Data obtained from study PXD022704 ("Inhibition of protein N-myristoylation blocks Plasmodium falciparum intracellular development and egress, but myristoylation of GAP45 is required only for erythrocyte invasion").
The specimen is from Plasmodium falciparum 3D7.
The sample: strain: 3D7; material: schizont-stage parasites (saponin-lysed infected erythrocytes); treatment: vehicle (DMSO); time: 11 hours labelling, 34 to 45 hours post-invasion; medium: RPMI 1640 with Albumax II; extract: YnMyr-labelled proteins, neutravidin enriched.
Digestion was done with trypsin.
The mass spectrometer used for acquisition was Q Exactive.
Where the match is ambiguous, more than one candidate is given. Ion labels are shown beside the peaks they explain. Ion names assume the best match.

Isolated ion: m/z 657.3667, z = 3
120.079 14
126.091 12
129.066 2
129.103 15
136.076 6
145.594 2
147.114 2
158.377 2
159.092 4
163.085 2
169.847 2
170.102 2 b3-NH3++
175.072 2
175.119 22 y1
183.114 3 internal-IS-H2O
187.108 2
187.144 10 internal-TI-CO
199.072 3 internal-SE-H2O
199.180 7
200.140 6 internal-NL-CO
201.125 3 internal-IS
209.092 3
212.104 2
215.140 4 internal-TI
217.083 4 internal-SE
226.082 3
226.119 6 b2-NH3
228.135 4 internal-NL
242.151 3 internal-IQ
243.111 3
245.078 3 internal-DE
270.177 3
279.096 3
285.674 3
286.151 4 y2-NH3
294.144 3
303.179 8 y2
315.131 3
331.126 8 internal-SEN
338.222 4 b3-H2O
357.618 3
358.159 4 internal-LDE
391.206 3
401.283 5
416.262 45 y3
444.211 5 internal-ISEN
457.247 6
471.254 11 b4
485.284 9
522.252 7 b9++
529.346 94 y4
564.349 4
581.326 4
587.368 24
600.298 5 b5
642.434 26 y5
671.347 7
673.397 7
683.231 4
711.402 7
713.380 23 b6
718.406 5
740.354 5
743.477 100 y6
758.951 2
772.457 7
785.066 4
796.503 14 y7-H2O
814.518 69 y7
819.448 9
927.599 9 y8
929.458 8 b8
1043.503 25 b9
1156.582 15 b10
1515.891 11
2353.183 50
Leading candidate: NKLDEISENLATIIIQR, 98%
PTMs: none | Molecular formula: C85H148N24O29 | Theoretical neutral mass: 1969.0844 Da | From protein: Protein SEY1 homolog (SEY1, Q8ILT5) | Position in protein: 735-751